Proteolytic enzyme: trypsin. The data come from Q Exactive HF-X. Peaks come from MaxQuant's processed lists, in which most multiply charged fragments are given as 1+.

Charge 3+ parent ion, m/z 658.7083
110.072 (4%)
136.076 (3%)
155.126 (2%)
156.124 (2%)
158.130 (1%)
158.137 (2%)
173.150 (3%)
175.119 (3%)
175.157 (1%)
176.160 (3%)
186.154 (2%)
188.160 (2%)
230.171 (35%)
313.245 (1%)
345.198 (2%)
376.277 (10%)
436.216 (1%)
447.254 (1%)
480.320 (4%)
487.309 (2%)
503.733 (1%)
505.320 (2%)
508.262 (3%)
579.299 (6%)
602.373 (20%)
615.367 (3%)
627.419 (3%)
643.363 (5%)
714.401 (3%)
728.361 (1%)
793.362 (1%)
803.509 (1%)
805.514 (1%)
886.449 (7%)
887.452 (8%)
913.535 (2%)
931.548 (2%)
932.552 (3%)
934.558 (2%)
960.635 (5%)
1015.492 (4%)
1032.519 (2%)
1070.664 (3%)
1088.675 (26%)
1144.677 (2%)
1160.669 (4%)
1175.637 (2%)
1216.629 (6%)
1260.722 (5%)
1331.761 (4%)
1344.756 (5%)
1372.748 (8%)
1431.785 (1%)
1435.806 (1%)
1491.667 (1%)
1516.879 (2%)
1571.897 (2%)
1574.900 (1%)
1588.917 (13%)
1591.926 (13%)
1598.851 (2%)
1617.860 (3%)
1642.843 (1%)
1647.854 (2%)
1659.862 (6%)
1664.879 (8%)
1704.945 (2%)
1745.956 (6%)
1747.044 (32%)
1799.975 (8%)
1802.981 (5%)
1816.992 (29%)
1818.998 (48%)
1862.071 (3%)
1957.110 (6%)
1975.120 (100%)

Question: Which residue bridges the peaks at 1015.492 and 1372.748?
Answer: The gap equals 357.256 and corresponds to lysine (K) with a TMT 6/10/11-plex tag, which has a residue mass of 357.258.

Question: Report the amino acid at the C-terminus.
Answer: Lysine, K.

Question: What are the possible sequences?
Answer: {"[+42.0106]-ADGK[+229.1629]AGDEK[+229.1629]PEK[+229.1629]": "99%"}

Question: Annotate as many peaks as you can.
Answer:
- 376.277: y1
- 505.320: y2
- 602.373: y3
- 480.320: y4++
- 1088.675: y5
- 1260.722: y7
- 1331.761: y8
- 643.363: b4
- 714.401: b5
- 886.449: b7
- 1015.492: b8
- 1372.748: b9
- 1598.851: b11
- 487.309: y2-H2O
- 1070.664: y5-H2O
- 615.367: a4
- 1344.756: a9
- 230.171: intact tag

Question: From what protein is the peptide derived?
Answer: PEST proteolytic signal-containing nuclear protein (PCNP, Q8WW12), residues 2 to 13.